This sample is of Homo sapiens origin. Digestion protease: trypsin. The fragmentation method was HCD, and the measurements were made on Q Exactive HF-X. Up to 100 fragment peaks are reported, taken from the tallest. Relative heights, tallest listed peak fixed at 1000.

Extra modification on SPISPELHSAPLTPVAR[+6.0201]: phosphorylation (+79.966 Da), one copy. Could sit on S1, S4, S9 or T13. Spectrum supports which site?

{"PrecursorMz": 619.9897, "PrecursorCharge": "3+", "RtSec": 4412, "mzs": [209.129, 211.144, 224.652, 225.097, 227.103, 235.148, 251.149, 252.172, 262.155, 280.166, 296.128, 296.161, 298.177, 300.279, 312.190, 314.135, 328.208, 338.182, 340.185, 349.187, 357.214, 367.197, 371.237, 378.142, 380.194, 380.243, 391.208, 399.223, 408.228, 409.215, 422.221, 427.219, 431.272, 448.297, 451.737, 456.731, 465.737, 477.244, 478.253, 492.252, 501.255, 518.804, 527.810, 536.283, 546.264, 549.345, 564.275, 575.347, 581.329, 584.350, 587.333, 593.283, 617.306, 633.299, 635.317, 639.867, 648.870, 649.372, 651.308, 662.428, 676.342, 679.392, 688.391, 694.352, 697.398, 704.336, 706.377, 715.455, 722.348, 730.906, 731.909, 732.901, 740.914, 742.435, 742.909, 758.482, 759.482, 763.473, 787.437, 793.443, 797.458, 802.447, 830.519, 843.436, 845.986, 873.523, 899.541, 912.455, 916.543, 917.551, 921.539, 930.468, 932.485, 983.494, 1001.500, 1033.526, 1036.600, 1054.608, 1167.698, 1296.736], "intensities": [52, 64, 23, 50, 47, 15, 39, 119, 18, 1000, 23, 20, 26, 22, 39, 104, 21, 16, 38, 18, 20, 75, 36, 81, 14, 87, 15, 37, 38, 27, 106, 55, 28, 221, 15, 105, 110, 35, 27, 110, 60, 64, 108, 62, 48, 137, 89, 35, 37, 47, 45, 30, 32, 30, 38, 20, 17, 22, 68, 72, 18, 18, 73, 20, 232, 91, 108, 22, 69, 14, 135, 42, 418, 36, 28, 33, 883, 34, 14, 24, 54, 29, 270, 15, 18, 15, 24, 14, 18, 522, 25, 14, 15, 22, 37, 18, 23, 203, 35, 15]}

The peptide is S[+79.9663]PISPELHSAPLTPVAR[+6.0201], with the modification on S1. Modification at S1 explains b3 at 378.142, y14²⁺ at 740.914 and y15²⁺ at 797.458; modification at S4 does not. On the basis of y13²⁺ at 697.398, y14²⁺ at 740.914 and y9 at 917.551, the site that fits is S1, not S9. On the basis of y14²⁺ at 740.914, y7 at 759.482 and y9 at 917.551, the site that fits is S1, not T13.

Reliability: 99%
Peak annotations:
ion	m/z
y4	448.297
y4²⁺	224.652
y5	549.345
y6	662.428
y7	759.482
y7²⁺	380.243
y8	830.519
y9	917.551
y10	1054.608
y10²⁺	527.810
y11	1167.698
y11²⁺	584.350
y12	1296.736
y12²⁺	648.870
y13²⁺	697.398
y14²⁺	740.914
y15²⁺	797.458
y16²⁺	845.986
b3	378.142
y2-NH3	235.148
y4-NH3	431.272
y7-H2O²⁺	371.237
y9-H2O	899.541
y10-H2O	1036.600
y10-H2O²⁺	518.804
y11-H2O²⁺	575.347
y12-H2O²⁺	639.867
y13-H2O²⁺	688.391
y14-H2O²⁺	731.909
b3-H3PO4	280.166
b4-H3PO4	367.197
b7-H3PO4	706.377
b8-H3PO4	843.436
b8-H3PO4²⁺	422.221
b9-H3PO4	930.468
b9-H3PO4²⁺	465.737
b10-H3PO4	1001.500
b10-H3PO4²⁺	501.255
parent-H3PO4³⁺	587.333
internal PI	211.144
internal HS	225.097
internal PE	227.103
internal LH	251.149
internal PIS	298.177
internal PLT	312.190
internal SPE	314.135
internal LHS	338.182
internal PEL	340.185
internal ELH	380.194
internal ISPE	427.219
internal PELH	477.244
internal PELHS	564.275
internal PELHSA	635.317
y12²⁺ M+1	649.372